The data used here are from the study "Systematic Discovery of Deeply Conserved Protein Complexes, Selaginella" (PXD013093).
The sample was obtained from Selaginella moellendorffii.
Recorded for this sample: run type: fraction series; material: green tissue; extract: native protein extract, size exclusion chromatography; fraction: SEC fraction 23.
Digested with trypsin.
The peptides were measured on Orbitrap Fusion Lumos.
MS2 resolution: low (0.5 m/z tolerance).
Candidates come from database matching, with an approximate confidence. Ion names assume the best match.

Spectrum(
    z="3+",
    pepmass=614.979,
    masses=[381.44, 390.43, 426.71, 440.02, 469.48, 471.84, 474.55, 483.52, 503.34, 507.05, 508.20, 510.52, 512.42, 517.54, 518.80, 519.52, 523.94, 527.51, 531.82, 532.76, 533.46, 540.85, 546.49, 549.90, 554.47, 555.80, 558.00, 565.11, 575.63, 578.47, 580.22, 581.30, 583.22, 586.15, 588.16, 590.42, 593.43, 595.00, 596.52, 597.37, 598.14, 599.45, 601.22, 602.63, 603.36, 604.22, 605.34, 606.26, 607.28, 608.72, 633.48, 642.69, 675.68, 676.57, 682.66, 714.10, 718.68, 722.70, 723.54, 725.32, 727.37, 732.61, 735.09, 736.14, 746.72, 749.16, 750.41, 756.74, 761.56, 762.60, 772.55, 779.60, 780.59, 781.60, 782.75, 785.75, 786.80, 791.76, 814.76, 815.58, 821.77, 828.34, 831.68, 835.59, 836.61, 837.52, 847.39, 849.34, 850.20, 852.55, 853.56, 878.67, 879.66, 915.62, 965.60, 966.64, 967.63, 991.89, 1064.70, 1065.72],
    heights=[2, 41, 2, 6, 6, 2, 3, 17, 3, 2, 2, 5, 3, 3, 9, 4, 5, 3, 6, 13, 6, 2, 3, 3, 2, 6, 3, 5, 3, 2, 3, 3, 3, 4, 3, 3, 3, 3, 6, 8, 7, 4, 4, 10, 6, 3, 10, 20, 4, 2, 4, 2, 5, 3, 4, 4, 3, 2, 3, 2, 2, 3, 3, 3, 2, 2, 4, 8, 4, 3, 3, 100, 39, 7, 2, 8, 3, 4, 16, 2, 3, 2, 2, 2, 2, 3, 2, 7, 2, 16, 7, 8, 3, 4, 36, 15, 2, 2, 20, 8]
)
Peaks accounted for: 512.42 [y4]; 779.60 [y7]; 390.43 [y7++]; 878.67 [y8]; 814.76 [y15++]; 723.54 [b7]; 852.55 [b8]; 965.60 [b9]; 483.52 [b9++]; 1064.70 [b10]; 532.76 [b10++]; 780.59 [y7 isotope]; 853.56 [b8 isotope]; 879.66 [y8 isotope]; 966.64 [b9 isotope]; 1065.72 [b10 isotope]
Top hit: SKGDGDYEIVPGLHIDK
Probability correct: 99%
Lower-ranked matches: none close
Mods: none; Chemical formula: C81H127N21O28; Intensity explained: 51%; Backbone bonds with an ion: 6 of 16; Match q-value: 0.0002; Observed mass: 1841.915 Da; Residues whose order the peaks leave open: S1-K2, G3-Y7, P11-L13, H14-K17